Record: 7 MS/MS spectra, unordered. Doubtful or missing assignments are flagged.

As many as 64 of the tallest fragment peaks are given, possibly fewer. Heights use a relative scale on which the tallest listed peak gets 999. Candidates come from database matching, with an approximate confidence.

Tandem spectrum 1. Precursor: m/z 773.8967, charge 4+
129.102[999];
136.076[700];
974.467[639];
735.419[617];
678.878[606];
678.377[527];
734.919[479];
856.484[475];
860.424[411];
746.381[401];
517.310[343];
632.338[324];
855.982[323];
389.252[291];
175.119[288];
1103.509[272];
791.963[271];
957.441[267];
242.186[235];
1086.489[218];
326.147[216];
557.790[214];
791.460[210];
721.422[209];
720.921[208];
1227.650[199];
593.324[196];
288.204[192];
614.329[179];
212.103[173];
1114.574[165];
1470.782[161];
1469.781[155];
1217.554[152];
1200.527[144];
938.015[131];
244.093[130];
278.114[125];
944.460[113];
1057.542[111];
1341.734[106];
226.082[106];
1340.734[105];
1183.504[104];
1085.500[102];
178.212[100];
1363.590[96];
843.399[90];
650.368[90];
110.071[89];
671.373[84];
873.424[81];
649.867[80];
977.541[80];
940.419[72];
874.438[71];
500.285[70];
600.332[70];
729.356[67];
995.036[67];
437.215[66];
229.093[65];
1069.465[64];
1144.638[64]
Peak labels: no assignments
Suggested sequence: unknown

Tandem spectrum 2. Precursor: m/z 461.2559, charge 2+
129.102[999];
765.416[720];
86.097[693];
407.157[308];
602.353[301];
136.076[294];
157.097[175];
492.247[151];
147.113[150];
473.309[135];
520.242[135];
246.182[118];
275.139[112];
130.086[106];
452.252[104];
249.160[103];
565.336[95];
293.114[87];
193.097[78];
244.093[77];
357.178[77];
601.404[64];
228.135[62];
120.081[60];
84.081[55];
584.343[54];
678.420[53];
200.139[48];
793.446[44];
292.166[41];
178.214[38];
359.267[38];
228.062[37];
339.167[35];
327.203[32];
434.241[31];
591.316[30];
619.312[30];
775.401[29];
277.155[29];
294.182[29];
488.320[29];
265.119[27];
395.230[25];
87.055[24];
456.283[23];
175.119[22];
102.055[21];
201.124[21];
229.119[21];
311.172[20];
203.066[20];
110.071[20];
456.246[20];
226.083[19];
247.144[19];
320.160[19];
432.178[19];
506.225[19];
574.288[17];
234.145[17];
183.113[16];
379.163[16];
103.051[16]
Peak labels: y1 +K 147.11; y2 +V 246.18; y3 +I 359.27; y4 +N 473.31; y5 +E 602.35; y6 +Y 765.42; y1-H2O 129.10; y1-NH3 130.09; y4-NH3 456.28; y5-H2O 584.34; internal NI-CO 200.14; internal EN-H2O 226.08; internal NI 228.14; internal EN 244.09; internal YE-CO 265.12; internal YE 293.11; internal NIV 327.20; internal ENI-H2O 339.17; internal ENI 357.18; internal YEN 407.16; internal ENIV 456.25; internal YENI 520.24; imm(K-NH3) 84.08; imm(L/I) 86.10; imm(N) 87.06; imm(E) 102.06; imm(Y) 136.08
Suggested sequence: (+42.01)-IYENIVK via the M+1 peak (confidence 0.90)
Bond coverage: 6 of 6

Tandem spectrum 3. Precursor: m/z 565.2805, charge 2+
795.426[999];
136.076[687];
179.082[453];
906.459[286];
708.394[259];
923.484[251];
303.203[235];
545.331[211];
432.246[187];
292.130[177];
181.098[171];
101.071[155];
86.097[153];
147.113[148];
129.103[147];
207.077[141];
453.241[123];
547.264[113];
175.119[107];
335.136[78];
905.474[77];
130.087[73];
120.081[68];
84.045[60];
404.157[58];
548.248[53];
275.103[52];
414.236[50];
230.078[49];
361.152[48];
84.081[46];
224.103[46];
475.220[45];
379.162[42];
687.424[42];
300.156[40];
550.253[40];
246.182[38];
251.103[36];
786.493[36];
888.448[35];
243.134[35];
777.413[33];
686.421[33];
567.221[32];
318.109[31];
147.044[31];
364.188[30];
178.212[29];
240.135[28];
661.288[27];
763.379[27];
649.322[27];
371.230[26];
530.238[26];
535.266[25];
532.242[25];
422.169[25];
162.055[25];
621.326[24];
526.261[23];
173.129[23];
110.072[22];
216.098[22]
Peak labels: y1 +K 147.11; y2 +V 246.18; y3 +G 303.20; y4 +E 432.25; y5 +L 545.33; y6 +Y 708.39; y7 +S 795.43; y8 +Q 923.48; y1-H2O 129.10; y1-NH3 130.09; y4-H2O 414.24; y7-H2O 777.41; y8-H2O 905.47; y8-NH3 906.46; y8-H2O++ 453.24; internal QS 216.10; internal LE 243.13; internal SY 251.10; internal LEG 300.16; internal QSY-H2O 361.15; internal SYL 364.19; internal QSY 379.16; imm(E-H2O) 84.05; imm(K-NH3) 84.08; imm(L/I) 86.10; imm(Q) 101.07; imm(Y) 136.08
Suggested sequence: (+42.01)-YQSYLEGVK via the M+1 peak (confidence 0.85); alternatively something else (confidence 0.15)
Bond coverage: 8 of 8

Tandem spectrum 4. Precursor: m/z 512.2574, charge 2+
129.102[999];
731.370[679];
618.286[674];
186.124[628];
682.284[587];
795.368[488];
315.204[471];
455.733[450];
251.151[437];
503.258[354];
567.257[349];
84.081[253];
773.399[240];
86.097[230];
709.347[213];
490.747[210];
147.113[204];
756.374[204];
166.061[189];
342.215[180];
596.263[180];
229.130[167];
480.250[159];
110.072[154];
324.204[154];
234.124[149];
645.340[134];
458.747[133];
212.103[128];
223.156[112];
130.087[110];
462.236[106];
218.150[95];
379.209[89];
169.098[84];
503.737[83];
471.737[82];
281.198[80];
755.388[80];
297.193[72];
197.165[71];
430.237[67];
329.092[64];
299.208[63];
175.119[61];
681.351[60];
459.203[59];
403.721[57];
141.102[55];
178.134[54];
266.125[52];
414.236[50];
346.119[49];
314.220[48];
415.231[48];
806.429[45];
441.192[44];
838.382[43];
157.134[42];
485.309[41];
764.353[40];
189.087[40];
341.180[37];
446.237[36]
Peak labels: no assignments
Suggested sequence: not identified

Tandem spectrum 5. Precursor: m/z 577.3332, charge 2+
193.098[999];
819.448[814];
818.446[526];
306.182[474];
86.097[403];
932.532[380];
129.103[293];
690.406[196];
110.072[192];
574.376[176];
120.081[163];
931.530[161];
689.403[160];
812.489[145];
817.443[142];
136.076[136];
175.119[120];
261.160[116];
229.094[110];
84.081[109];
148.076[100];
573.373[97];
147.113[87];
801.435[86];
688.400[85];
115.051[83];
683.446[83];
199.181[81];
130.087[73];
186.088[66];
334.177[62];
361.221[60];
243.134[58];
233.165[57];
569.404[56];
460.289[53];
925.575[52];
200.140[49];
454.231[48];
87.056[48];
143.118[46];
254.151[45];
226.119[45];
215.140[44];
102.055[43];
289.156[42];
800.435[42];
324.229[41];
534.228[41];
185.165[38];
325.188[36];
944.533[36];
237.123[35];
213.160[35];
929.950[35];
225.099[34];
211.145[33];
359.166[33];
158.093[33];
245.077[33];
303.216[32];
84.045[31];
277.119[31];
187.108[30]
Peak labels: no assignments
Suggested sequence: no reliable match

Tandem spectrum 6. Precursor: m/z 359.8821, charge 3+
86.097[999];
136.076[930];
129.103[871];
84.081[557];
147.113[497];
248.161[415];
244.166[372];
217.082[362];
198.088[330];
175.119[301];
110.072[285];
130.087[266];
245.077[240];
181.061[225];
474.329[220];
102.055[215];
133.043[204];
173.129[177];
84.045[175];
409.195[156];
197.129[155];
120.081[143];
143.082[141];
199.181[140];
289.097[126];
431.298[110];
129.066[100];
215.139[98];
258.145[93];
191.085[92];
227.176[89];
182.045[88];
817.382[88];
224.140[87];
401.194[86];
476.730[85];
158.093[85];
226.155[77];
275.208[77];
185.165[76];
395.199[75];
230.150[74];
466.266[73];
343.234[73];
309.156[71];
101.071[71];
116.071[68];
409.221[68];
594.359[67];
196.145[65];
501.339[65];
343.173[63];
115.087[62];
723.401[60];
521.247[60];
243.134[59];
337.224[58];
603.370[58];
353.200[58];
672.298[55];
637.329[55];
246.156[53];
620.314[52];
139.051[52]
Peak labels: no assignments
Suggested sequence: no reliable match

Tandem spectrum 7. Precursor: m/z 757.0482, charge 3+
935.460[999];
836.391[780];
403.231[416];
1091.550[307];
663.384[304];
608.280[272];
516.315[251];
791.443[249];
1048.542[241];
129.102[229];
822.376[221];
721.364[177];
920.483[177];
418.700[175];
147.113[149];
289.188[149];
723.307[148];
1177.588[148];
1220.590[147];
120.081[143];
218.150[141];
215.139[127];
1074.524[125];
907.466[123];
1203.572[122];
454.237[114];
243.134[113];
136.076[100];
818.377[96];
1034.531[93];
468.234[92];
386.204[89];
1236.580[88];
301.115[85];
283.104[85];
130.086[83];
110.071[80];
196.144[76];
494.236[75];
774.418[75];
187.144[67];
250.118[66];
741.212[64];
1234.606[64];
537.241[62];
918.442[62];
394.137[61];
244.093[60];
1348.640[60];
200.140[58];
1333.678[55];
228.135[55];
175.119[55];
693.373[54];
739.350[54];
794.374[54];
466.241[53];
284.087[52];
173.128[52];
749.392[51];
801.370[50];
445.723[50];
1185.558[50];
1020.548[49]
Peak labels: no assignments
Suggested sequence: unknown

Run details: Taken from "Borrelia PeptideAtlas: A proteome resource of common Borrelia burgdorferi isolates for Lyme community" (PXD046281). Sampled organism(s): Borreliella burgdorferi.